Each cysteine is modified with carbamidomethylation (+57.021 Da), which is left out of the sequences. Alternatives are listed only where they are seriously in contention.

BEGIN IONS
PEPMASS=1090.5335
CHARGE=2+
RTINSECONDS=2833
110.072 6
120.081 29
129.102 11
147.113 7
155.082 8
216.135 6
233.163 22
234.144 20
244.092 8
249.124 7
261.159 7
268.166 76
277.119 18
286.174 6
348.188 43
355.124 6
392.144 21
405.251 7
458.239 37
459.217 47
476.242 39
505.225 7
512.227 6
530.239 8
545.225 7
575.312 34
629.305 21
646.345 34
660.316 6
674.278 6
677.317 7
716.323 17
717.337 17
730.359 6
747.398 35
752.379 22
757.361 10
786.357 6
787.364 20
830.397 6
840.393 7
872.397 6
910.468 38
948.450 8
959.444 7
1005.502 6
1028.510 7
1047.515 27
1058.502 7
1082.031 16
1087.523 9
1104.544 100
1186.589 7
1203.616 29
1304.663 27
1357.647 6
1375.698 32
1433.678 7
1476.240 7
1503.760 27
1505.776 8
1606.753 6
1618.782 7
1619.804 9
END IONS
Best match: ATLFEDGAATVGHYTAVQNSK - near certain, 99%
Molecular formula: C95H146N26O33; Calculated mass: 2179.0546 Da; Error: -1.0 ppm; Intensity explained: 86%; Bonds covered: 16 of 20; Source protein: Cyclin-dependent kinase 5 activator 1 (CDK5R1, Q15078); Location: 14-34; Organism: Homo sapiens; Order taken from the database: A1-L3, F4-E5, G7-A8
Interpreted peaks: Imm-H (110.072), Imm-F (120.081), y1-H2O (129.102), y1 (147.113), b2-H2O (155.082), y2-H2O (216.135), int. LF-CO (233.163), y2 (234.144), int. DGA (244.092), int. FE-CO (249.124), int. LF (261.159), b3-H2O (268.166), int. FE (277.119), b3 (286.174), y3 (348.188), int. FED (392.144), y4-H2O (458.239), y4-NH3 (459.217), y4 (476.242), int. LFED (505.225), y5 (575.312), y6 (646.345), b6 (677.317), b7-H2O (716.323), b14++ (717.337), y7-NH3 (730.359), y7 (747.398), y15++ (752.379), b8-H2O (787.364), y8 (910.468), b10-H2O (959.444), y9 (1047.515), b11-H2O (1058.502), precursor-NH3++ (1082.031), y10-NH3 (1087.523), y10 (1104.544), y11-NH3 (1186.589), y11 (1203.616), y12 (1304.663), y13 (1375.698), b14 (1433.678), y15 (1503.760), y16 (1618.782)

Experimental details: The biological material was derived from Homo sapiens. Proteolysis was carried out with trypsin. Dissociation method: HCD.